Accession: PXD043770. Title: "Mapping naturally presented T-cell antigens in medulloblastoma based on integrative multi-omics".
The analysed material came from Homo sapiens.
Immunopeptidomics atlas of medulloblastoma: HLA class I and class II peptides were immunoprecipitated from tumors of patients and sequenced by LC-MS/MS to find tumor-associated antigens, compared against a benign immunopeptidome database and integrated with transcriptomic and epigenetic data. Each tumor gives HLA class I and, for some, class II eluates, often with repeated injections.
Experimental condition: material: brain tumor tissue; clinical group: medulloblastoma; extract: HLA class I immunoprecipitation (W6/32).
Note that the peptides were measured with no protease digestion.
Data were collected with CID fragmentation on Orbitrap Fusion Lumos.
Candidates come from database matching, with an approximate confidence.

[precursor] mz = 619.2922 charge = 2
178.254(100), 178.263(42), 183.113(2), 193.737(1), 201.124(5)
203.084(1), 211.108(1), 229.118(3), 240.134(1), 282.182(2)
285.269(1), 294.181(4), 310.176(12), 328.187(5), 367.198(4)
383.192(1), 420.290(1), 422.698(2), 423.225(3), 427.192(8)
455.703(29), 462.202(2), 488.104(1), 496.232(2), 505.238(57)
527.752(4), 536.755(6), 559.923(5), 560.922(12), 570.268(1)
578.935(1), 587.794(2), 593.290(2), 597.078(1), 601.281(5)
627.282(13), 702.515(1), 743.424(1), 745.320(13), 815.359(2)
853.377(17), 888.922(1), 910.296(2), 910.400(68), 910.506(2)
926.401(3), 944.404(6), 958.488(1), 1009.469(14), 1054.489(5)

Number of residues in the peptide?
Residue count: 11.

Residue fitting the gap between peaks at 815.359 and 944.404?
The step is 129.045; glutamate (E) has residue mass 129.043 and matches it.

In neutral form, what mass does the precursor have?
In daltons, 1236.570, from (m/z − 1.00728) × 2.

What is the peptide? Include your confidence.
EVVGPEGM(ox)EKF, probability 0.99

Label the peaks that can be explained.
294.18 y2 +KF, 423.23 y3 +E, 627.28 y5 +GM(ox), 853.38 y7 +PE, 427.19 y7++, 910.40 y8 +G, 455.70 y8++, 1009.47 y9 +V, 505.24 y9++, 229.12 b2 +EV, 328.19 b3 +V, 815.36 b8, 944.40 b9 +E, 536.76 b10++ +K, 496.23 y9-H2O++, 211.11 b2-H2O, 310.18 b3-H2O, 367.20 b4-H2O, 593.29 b6-H2O, 926.40 b9-H2O, 1054.49 b10-H2O, 527.75 b10-H2O++, 201.12 a2, 383.19 internal VGPE, 462.20 internal GM(ox)EK

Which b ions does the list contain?
b2, b3, b8, b9 and b10.

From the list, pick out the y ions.
y2, y3, y5, y7, y8 and y9.

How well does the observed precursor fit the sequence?
That is an error of +0.2 ppm, since the calculated m/z is 619.2921.

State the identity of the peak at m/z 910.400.
The ion observed at m/z 910.400 is y8. It represents the last 8 residues (GPEGMEKF), charge 1+.